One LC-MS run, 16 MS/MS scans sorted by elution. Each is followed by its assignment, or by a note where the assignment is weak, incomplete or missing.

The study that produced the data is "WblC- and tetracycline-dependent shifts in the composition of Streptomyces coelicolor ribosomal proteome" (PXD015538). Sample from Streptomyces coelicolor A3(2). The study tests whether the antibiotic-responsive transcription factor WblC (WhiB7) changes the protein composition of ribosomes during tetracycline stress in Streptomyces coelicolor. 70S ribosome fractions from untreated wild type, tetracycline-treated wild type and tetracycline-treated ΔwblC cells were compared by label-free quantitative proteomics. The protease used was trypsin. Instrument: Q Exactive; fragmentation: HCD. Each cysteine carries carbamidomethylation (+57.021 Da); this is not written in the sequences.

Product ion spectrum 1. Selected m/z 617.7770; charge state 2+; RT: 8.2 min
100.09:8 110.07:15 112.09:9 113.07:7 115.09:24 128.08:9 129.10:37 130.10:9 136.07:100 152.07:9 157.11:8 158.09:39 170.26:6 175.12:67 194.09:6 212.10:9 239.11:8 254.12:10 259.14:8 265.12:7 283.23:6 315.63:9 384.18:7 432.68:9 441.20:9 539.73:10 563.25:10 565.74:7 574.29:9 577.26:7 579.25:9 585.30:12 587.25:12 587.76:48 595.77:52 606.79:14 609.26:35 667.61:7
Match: no confident match

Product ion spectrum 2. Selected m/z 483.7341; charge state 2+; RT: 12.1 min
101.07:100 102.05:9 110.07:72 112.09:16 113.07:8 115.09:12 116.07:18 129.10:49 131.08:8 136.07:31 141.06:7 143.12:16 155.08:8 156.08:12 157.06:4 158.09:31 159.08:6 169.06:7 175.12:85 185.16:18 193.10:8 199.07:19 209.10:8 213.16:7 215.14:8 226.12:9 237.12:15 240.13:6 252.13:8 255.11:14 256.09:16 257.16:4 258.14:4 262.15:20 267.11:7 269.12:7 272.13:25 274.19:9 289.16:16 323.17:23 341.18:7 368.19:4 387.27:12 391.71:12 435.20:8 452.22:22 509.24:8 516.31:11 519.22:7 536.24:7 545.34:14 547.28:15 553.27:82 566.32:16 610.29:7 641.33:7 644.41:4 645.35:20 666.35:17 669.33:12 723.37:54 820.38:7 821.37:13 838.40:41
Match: QDGTGVSFR [likely, 65%]; or anything else [long shot, 35%]
Annotated peaks:
101.07 100 a1
102.05 9 ?
110.07 72 ?
112.09 16 immonium R-NH3
113.07 8 ?
115.09 12 ?
116.07 18 ?
129.10 49 ?
131.08 8 ?
136.07 31 ?
141.06 7 ?
143.12 16 ?
155.08 8 ?
156.08 12 ?
157.06 4 ?
158.09 31 y1-NH3
159.08 6 ?
169.06 7 ?
175.12 85 y1
185.16 18 ?
193.10 8 ?
199.07 19 ?
209.10 8 ?
213.16 7 ?
215.14 8 ?
226.12 9 ?
237.12 15 ?
240.13 6 TGV-H2O internal
252.13 8 ?
255.11 14 ?
256.09 16 ?
257.16 4 ?
258.14 4 TGV internal
262.15 20 ?
267.11 7 ?
269.12 7 ?
272.13 25 ?
274.19 9 ?
289.16 16 ?
323.17 23 ?
341.18 7 ?
368.19 4 ?
387.27 12 ?
391.71 12 ?
435.20 8 ?
452.22 22 ?
509.24 8 ?
516.31 11 ?
519.22 7 ?
536.24 7 ?
545.34 14 ?
547.28 15 ?
553.27 82 ?
566.32 16 ?
610.29 7 ?
641.33 7 ?
644.41 4 ?
645.35 20 ?
666.35 17 y6
669.33 12 ?
723.37 54 y7
820.38 7 y8-H2O
821.37 13 y8-NH3
838.40 41 y8

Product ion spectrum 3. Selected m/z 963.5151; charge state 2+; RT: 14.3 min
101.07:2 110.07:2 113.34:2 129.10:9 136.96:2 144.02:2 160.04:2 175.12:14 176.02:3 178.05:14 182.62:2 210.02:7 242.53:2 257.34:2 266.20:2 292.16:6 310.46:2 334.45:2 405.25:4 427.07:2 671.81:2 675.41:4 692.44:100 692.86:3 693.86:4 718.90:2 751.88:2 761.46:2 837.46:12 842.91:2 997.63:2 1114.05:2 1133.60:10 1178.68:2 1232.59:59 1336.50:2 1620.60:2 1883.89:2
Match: none found

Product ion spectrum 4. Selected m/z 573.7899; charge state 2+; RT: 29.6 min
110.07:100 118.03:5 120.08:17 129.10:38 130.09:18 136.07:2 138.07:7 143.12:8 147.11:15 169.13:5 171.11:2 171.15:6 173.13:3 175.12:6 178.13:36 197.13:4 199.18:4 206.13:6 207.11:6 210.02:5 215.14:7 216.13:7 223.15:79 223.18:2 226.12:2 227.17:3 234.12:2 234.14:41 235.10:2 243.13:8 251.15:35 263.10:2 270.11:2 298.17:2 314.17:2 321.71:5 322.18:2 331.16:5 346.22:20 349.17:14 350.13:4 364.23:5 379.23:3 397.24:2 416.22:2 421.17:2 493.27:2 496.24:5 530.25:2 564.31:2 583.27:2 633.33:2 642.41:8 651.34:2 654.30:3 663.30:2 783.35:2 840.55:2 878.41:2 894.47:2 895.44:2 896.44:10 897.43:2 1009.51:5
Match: unidentified

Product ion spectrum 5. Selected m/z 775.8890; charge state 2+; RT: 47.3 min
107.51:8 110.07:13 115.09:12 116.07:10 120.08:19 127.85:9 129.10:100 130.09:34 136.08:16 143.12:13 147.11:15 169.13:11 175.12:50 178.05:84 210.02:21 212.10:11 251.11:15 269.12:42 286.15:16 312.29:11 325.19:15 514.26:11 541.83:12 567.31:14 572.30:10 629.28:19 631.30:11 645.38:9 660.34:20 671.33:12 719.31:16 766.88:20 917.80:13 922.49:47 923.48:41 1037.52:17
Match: ERLDDYTLELQR [likely, 80%]; or anything else [long shot, 20%]
Annotated peaks:
107.51 8 ?
110.07 13 ?
115.09 12 ?
116.07 10 ?
120.08 19 ?
127.85 9 ?
129.10 100 ?
130.09 34 ?
136.08 16 immonium Y
143.12 13 ?
147.11 15 ?
169.13 11 ?
175.12 50 y1
178.05 84 ?
210.02 21 ?
212.10 11 ?
251.11 15 ?
269.12 42 b2-NH3
286.15 16 b2
312.29 11 ?
325.19 15 ?
514.26 11 b4
541.83 12 ?
567.31 14 ?
572.30 10 ?
629.28 19 b5
631.30 11 ?
645.38 9 ?
660.34 20 ?
671.33 12 ?
719.31 16 ?
766.88 20 p-H2O^2
917.80 13 ?
922.49 47 y7
923.48 41 ?
1037.52 17 y8

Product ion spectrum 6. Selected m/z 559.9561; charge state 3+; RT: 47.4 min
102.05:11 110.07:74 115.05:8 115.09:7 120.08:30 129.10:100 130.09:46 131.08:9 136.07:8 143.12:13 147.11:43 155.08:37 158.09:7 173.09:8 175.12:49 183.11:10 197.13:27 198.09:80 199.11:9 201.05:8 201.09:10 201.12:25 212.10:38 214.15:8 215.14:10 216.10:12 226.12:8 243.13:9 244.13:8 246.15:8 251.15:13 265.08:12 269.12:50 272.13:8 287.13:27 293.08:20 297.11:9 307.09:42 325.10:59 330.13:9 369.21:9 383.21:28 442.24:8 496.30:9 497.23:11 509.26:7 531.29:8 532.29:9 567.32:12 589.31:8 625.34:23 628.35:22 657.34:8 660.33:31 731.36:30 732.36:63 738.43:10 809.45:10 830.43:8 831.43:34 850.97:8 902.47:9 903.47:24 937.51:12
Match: QLSADPEQALEIHAR [very likely, 95%]
PTMs: none
Calculated mass: 1676.8482 Da
Share of listed intensity explained: 19%
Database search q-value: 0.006
Stretches of unproven order: Q1-E7
Annotated peaks:
102.05 11 immonium E
110.07 74 immonium H
115.05 8 ?
115.09 7 ?
120.08 30 ?
129.10 100 ?
130.09 46 ?
131.08 9 ?
136.07 8 ?
143.12 13 ?
147.11 43 ?
155.08 37 ?
158.09 7 y1-NH3
173.09 8 ?
175.12 49 y1
183.11 10 ?
197.13 27 ?
198.09 80 ?
199.11 9 ?
201.05 8 ?
201.09 10 ?
201.12 25 ?
212.10 38 ?
214.15 8 a2
215.14 10 ?
216.10 12 ?
226.12 8 ?
243.13 9 ?
244.13 8 ?
246.15 8 y2
251.15 13 ?
265.08 12 ?
269.12 50 ?
272.13 8 ?
287.13 27 ?
293.08 20 ?
297.11 9 ?
307.09 42 ?
325.10 59 ?
330.13 9 ?
369.21 9 ?
383.21 28 y3
442.24 8 ?
496.30 9 y4
497.23 11 b5-H2O
509.26 7 ?
531.29 8 ?
532.29 9 ?
567.32 12 ?
589.31 8 ?
625.34 23 y5
628.35 22 ?
657.34 8 ?
660.33 31 ?
731.36 30 ?
732.36 63 ?
738.43 10 y6
809.45 10 y7
830.43 8 ?
831.43 34 ?
850.97 8 ?
902.47 9 ?
903.47 24 ?
937.51 12 y8

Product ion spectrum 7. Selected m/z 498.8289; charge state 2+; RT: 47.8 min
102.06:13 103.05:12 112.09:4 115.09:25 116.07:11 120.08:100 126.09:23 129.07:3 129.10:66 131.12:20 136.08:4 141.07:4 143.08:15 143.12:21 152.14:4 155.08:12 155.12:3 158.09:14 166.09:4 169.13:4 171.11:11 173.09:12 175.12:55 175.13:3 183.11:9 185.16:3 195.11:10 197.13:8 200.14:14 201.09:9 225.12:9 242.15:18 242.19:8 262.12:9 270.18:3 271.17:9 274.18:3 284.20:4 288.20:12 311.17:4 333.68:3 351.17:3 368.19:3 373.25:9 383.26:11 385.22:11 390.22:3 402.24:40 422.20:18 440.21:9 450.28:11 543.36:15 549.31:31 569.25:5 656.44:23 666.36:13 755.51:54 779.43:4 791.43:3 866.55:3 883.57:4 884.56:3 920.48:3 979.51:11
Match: IQVIK(ac)VVR [near certain, 99%]
PTMs: acetylation on K5
Calculated mass: 995.6492 Da
Share of listed intensity explained: 31%
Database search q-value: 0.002
Stretches of unproven order: none
Annotated peaks:
102.06 13 ?
103.05 12 ?
112.09 4 immonium R-NH3
115.09 25 ?
116.07 11 ?
120.08 100 ?
126.09 23 immonium K(ac)-NH3
129.07 3 ?
129.10 66 ?
131.12 20 ?
136.08 4 ?
141.07 4 ?
143.08 15 ?
143.12 21 immonium K(ac)
152.14 4 ?
155.08 12 ?
155.12 3 ?
158.09 14 y1-NH3
166.09 4 ?
169.13 4 ?
171.11 11 ?
173.09 12 ?
175.12 55 y1
175.13 3 ?
183.11 9 ?
185.16 3 ?
195.11 10 ?
197.13 8 ?
200.14 14 ?
201.09 9 ?
225.12 9 b2-NH3
242.15 18 b2
242.19 8 ?
262.12 9 ?
270.18 3 ?
271.17 9 ?
274.18 3 y2
284.20 4 ?
288.20 12 ?
311.17 4 ?
333.68 3 ?
351.17 3 ?
368.19 3 ?
373.25 9 y3
383.26 11 VIK(ac) internal
385.22 11 ?
390.22 3 ?
402.24 40 ?
422.20 18 ?
440.21 9 ?
450.28 11 ?
543.36 15 y4
549.31 31 ?
569.25 5 ?
656.44 23 y5
666.36 13 ?
755.51 54 y6
779.43 4 ?
791.43 3 ?
866.55 3 y7-NH3
883.57 4 y7
884.56 3 ?
920.48 3 ?
979.51 11 ?

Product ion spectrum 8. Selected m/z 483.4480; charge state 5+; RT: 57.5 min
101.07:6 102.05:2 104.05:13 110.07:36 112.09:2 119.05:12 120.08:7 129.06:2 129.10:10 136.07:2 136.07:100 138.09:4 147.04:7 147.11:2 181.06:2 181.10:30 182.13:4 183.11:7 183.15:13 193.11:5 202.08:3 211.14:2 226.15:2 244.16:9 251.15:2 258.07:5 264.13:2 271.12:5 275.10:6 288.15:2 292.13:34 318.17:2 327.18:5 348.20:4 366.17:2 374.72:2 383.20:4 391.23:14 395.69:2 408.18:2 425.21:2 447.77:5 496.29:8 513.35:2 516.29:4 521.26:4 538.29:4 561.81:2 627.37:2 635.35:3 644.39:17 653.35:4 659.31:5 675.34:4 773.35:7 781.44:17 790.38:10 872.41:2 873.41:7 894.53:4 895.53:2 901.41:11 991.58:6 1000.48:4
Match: YQVPERFEGGQMPLHMRLPK [very likely, 90%]
PTMs: none
Calculated mass: 2412.2195 Da
Share of listed intensity explained: 67%
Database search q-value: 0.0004
Stretches of unproven order: Y1-Q2, V3-Q11, R17-L18
Annotated peaks:
101.07 6 immonium Q
102.05 2 immonium E
104.05 13 immonium M
110.07 36 immonium H
112.09 2 immonium R-NH3
119.05 12 ?
120.08 7 immonium F
129.06 2 ?
129.10 10 y1-H2O
136.07 2 ?
136.07 100 immonium Y
138.09 4 ?
147.04 7 ?
147.11 2 y1
181.06 2 ?
181.10 30 ?
182.13 4 ?
183.11 7 ?
183.15 13 PL-CO internal
193.11 5 ?
202.08 3 ?
211.14 2 PL internal
226.15 2 y2-H2O
244.16 9 y2
251.15 2 LH internal
258.07 5 ?
264.13 2 a2
271.12 5 ?
275.10 6 b2-NH3
288.15 2 MR internal
292.13 34 b2
318.17 2 ?
327.18 5 ?
348.20 4 PLH internal
366.17 2 ?
374.72 2 ?
383.20 4 PER internal
391.23 14 y6^2
395.69 2 ?
408.18 2 ?
425.21 2 HMR internal
447.77 5 y7^2
496.29 8 y8^2
513.35 2 y4
516.29 4 ?
521.26 4 ?
538.29 4 LHMR internal
561.81 2 y9^2
627.37 2 y5-NH3
635.35 3 ?
644.39 17 y5
653.35 4 ?
659.31 5 PERFE internal
675.34 4 ?
773.35 7 ?
781.44 17 y6
790.38 10 ?
872.41 2 ?
873.41 7 ?
894.53 4 y7
895.53 2 ?
901.41 11 ?
991.58 6 y8
1000.48 4 ?

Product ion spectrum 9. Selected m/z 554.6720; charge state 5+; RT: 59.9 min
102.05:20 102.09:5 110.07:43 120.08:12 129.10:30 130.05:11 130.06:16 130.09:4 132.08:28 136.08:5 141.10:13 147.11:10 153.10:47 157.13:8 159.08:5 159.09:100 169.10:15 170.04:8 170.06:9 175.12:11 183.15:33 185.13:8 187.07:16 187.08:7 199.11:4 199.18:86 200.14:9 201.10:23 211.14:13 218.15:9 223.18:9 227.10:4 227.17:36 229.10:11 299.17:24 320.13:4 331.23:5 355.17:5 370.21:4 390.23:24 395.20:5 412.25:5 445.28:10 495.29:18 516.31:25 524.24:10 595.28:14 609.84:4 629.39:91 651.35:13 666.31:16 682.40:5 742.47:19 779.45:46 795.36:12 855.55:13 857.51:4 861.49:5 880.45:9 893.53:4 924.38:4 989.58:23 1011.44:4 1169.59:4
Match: unassigned

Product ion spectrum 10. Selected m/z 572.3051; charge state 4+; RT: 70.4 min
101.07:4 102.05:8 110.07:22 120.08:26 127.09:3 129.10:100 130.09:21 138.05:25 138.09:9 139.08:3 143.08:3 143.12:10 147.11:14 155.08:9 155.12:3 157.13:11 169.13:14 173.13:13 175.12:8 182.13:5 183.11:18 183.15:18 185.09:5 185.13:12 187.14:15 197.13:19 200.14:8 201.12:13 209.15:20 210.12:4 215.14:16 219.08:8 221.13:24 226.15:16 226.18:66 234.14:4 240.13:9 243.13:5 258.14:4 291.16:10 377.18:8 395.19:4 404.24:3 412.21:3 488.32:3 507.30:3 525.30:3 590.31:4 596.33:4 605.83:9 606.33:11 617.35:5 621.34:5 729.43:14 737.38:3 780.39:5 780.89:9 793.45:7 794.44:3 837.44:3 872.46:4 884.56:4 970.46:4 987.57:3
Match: QVTTLALSFDHRLVDGELGSK [very likely, 90%]
PTMs: none
Calculated mass: 2285.2016 Da
Share of listed intensity explained: 37%
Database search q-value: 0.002
Stretches of unproven order: Q1-L5, A6-L7, S8-D10, H11-D15, G16-E17
Annotated peaks:
101.07 4 a1
102.05 8 immonium E
110.07 22 immonium H
120.08 26 immonium F
127.09 3 ?
129.10 100 y1-H2O
130.09 21 y1-NH3
138.05 25 ?
138.09 9 ?
139.08 3 ?
143.08 3 ?
143.12 10 ?
147.11 14 y1
155.08 9 ?
155.12 3 ?
157.13 11 ?
169.13 14 ?
173.13 13 ?
175.12 8 ?
182.13 5 ?
183.11 18 ?
183.15 18 ?
185.09 5 ?
185.13 12 ?
187.14 15 ?
197.13 19 ?
200.14 8 a2
201.12 13 ?
209.15 20 ?
210.12 4 b2-H2O
215.14 16 ?
219.08 8 ?
221.13 24 ?
226.15 16 ?
226.18 66 ?
234.14 4 y2
240.13 9 ?
243.13 5 ?
258.14 4 y5-H2O^2
291.16 10 y3
377.18 8 ?
395.19 4 ?
404.24 3 y4
412.21 3 b4-H2O
488.32 3 ?
507.30 3 ?
525.30 3 b5-H2O
590.31 4 y6
596.33 4 b6-H2O
605.83 9 y11^2
606.33 11 y11^2 13C
617.35 5 ?
621.34 5 ?
729.43 14 ?
737.38 3 ?
780.39 5 y14^2
780.89 9 ?
793.45 7 ?
794.44 3 ?
837.44 3 ?
872.46 4 y16^2
884.56 4 ?
970.46 4 ?
987.57 3 ?

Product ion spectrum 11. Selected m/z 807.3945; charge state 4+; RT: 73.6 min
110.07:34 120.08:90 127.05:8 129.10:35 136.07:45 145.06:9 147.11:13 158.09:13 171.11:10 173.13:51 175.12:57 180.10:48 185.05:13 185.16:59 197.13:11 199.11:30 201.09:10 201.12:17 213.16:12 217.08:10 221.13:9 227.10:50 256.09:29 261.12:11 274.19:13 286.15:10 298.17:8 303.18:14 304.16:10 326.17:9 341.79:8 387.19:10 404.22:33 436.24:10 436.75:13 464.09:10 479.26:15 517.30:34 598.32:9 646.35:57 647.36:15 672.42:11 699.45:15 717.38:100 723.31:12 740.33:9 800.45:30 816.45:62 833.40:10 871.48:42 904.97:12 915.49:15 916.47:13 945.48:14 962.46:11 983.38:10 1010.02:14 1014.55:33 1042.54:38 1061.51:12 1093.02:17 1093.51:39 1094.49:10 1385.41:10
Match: LM(ox)EDAGVDATRHIIQGGAAFDPEVAEITGAR [very likely, 90%]
PTMs: oxidation on M2
Calculated mass: 3225.5724 Da
Share of listed intensity explained: 41%
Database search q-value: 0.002
Stretches of unproven order: L1-M2, E3-D21, G29-A30
Annotated peaks:
110.07 34 immonium H
120.08 90 immonium F
127.05 8 ?
129.10 35 ?
136.07 45 ?
145.06 9 ?
147.11 13 ?
158.09 13 y1-NH3
171.11 10 ?
173.13 51 ?
175.12 57 y1
180.10 48 ?
185.05 13 ?
185.16 59 ?
197.13 11 b2-CH4SO
199.11 30 ?
201.09 10 ?
201.12 17 ?
213.16 12 ?
217.08 10 ?
221.13 9 ?
227.10 50 ?
256.09 29 ?
261.12 11 b2
274.19 13 ?
286.15 10 y3-NH3
298.17 8 ?
303.18 14 y3
304.16 10 ?
326.17 9 b3-CH4SO
341.79 8 ?
387.19 10 VDAT internal
404.22 33 y4
436.24 10 ?
436.75 13 ?
464.09 10 ?
479.26 15 ?
517.30 34 y5
598.32 9 ?
646.35 57 y6
647.36 15 ?
672.42 11 ?
699.45 15 ?
717.38 100 y7
723.31 12 ?
740.33 9 ?
800.45 30 ?
816.45 62 y8
833.40 10 ?
871.48 42 ?
904.97 12 ?
915.49 15 ?
916.47 13 ?
945.48 14 y9
962.46 11 ?
983.38 10 ?
1010.02 14 ?
1014.55 33 ?
1042.54 38 y10
1061.51 12 ?
1093.02 17 b21^2
1093.51 39 ?
1094.49 10 ?
1385.41 10 ?

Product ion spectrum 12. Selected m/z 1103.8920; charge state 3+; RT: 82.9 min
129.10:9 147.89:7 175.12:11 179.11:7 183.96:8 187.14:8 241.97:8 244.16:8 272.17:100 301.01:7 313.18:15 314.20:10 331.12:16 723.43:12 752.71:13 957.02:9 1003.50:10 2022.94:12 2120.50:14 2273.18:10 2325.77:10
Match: none found

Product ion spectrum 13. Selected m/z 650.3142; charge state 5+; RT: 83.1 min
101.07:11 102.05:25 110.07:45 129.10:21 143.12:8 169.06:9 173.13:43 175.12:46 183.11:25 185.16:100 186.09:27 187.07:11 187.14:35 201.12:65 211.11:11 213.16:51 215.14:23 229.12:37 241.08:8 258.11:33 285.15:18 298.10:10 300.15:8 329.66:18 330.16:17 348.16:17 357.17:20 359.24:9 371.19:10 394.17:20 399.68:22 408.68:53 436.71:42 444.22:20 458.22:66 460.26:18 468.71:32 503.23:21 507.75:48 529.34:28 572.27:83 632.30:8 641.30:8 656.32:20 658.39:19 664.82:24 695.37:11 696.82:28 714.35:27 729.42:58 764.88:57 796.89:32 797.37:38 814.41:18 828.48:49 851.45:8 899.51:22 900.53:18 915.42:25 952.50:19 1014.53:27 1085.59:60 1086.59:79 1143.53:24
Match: HIDHPSEVVEVGQEVTVEVLDVDM(ox)DRER [very likely, 90%]
PTMs: oxidation on M24
Calculated mass: 3246.5463 Da
Share of listed intensity explained: 38%
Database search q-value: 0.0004
Stretches of unproven order: H1-H4, P5-E7, V11-Q13, E14-V17, V19-D21, V22-D25, R26-E27
Annotated peaks:
101.07 11 immonium Q
102.05 25 immonium E
110.07 45 immonium H
129.10 21 ?
143.12 8 ?
169.06 9 ?
173.13 43 ?
175.12 46 y1
183.11 25 ?
185.16 100 ?
186.09 27 ?
187.07 11 ?
187.14 35 ?
201.12 65 ?
211.11 11 ?
213.16 51 ?
215.14 23 ?
229.12 37 ?
241.08 8 ?
258.11 33 ?
285.15 18 VGQ internal
298.10 10 ?
300.15 8 ?
329.66 18 ?
330.16 17 EVT internal
348.16 17 b3-H2O
357.17 20 QEV internal
359.24 9 ?
371.19 10 ?
394.17 20 ?
399.68 22 b7-H2O^2
408.68 53 b7^2
436.71 42 y7-CH4SO^2
444.22 20 ?
458.22 66 b8^2
460.26 18 y3
468.71 32 y7^2
503.23 21 b4
507.75 48 b9^2
529.34 28 ?
572.27 83 b10^2
632.30 8 y10^2
641.30 8 ?
656.32 20 ?
658.39 19 ?
664.82 24 y11-CH4SO^2
695.37 11 ?
696.82 28 y11^2
714.35 27 b13^2
729.42 58 ?
764.88 57 ?
796.89 32 ?
797.37 38 ?
814.41 18 ?
828.48 49 ?
851.45 8 ?
899.51 22 ?
900.53 18 ?
915.42 25 b8
952.50 19 ?
1014.53 27 ?
1085.59 60 ?
1086.59 79 ?
1143.53 24 b10
Probably co-isolated: VIADAVAEGLIAR (2+), giving b2 213.16, y3 359.24, y5 529.34, y6 658.39, y7 729.42, y8 828.48, y11 1085.59

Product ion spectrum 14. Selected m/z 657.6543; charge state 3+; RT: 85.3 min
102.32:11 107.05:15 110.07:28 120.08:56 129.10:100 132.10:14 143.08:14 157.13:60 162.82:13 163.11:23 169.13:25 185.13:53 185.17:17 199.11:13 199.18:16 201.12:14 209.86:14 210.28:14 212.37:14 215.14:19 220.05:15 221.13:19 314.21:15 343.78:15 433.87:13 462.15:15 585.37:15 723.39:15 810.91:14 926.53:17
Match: not identified

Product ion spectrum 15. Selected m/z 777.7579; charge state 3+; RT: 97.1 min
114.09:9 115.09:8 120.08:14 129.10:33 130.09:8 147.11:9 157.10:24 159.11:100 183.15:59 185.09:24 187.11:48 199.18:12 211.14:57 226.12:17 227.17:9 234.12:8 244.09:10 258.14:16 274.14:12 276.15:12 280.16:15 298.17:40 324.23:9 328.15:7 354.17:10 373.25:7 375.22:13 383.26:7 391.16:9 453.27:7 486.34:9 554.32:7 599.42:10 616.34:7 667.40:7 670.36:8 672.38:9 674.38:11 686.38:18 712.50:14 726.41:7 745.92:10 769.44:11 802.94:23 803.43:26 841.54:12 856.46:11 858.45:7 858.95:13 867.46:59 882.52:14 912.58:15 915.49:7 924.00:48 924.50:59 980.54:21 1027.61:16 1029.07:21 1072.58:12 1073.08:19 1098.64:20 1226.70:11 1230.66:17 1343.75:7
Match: SVSPLIENFLSVVRDGGGKVEK at M+1 [very likely, 90%]
PTMs: none
Calculated mass: 2329.2642 Da
Share of listed intensity explained: 79%
Stretches of unproven order: S1-V2, S11-D15, G16-K19
Annotated peaks:
114.09 9 ?
115.09 8 ?
120.08 14 immonium F
129.10 33 y1-H2O
130.09 8 y1-NH3
147.11 9 y1
157.10 24 SP-CO internal
159.11 100 a2
183.15 59 PL-CO internal
185.09 24 SP internal
187.11 48 b2
199.18 12 LI-CO internal
211.14 57 PL internal
226.12 17 ?
227.17 9 LI internal
234.12 8 ?
244.09 10 EN internal
258.14 16 y2-H2O
274.14 12 b3
276.15 12 y2
280.16 15 SPL-H2O internal
298.17 40 SPL internal
324.23 9 PLI internal
328.15 7 ?
354.17 10 ?
373.25 7 ?
375.22 13 y3
383.26 7 ?
391.16 9 ENF internal
453.27 7 PLIE internal
486.34 9 ?
554.32 7 ?
599.42 10 ?
616.34 7 ?
667.40 7 ?
670.36 8 ?
672.38 9 y13^2
674.38 11 y7
686.38 18 y19^3
712.50 14 ?
726.41 7 ?
745.92 10 y14^2
769.44 11 ?
802.94 23 y15^2
803.43 26 y15^2 13C
841.54 12 ?
856.46 11 ?
858.45 7 y16-H2O^2
858.95 13 y16-NH3^2
867.46 59 y16^2
882.52 14 ?
912.58 15 ?
915.49 7 y17-NH3^2
924.00 48 y17^2
924.50 59 y17^2 13C
980.54 21 y18^2
1027.61 16 ?
1029.07 21 y19^2
1072.58 12 y20^2
1073.08 19 y20^2 13C
1098.64 20 ?
1226.70 11 ?
1230.66 17 y12
1343.75 7 y13

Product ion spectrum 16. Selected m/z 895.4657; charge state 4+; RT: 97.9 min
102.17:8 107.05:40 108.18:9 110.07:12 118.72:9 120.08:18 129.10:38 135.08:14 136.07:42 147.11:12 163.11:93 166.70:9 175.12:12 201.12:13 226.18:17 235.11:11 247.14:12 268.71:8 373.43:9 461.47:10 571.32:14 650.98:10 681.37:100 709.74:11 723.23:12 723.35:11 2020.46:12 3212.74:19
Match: no confident match